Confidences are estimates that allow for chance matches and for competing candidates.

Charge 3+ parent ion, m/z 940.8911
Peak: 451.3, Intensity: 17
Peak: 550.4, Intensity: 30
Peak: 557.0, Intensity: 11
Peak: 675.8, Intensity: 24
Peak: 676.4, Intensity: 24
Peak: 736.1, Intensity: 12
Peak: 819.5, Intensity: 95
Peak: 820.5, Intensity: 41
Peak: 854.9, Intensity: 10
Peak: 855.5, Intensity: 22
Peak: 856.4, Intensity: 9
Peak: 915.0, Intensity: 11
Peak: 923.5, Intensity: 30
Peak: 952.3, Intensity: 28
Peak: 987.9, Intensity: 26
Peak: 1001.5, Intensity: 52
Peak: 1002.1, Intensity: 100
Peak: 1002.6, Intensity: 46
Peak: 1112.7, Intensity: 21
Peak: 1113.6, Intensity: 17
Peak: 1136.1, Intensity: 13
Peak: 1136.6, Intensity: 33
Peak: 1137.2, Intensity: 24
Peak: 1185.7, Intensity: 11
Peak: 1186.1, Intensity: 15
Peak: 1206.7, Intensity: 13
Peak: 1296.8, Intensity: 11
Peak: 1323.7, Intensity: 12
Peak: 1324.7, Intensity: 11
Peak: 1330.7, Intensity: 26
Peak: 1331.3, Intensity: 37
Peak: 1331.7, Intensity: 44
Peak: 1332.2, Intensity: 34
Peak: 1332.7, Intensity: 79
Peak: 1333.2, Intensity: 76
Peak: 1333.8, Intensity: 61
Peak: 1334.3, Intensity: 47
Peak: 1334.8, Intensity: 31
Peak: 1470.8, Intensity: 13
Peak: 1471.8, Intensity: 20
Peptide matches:
#1 (+304.21)-FLK(+304.21)DNEDK(+304.21)VPGDVK(+304.21) [very likely]
Modified residues: a TMTpro tag on the N-terminus, a TMTpro tag on K3, a TMTpro tag on K8 and a TMTpro tag on K14; Chemical formula: C103[13C]28H214N22[15N]8O36; Precursor error: -0.9 ppm; Share of listed intensity explained: 38%; Backbone bonds with an ion: 6 of 13; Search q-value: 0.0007; Measured neutral mass: 2819.651 Da; Order taken from the database: F1-D4, N5-D7, P10-D12
Fragment annotation:
451.3: y1 +K(+304.21)
550.4: y2 +V
819.5: y5 +PGD
675.8: y7 2+ +K(+304.21)V
854.9: y10 2+ +NED
1112.7: b4
557.0: b4 2+
1470.8: b7 +NED
736.1: b7 2+
952.3: b8 2+ +K(+304.21)
1002.1: b9 2+ +V
1136.6: b12 2+ +PGD
1186.1: b13 2+ +V
820.5: y5 M+1
1113.6: b4 M+1

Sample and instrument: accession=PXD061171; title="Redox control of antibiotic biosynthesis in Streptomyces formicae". The biological material was derived from Streptomyces formicae. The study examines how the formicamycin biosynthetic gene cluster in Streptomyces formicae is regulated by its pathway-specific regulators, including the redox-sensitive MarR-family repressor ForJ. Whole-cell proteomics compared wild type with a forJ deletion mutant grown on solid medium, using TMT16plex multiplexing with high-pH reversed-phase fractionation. Sample details: material: whole-cell biomass; medium: SFM agar; time: 5 days growth. enzyme=trypsin. Instrument: Orbitrap Eclipse; fragmentation: CID. Expect fragment mass errors of up to 0.5 m/z.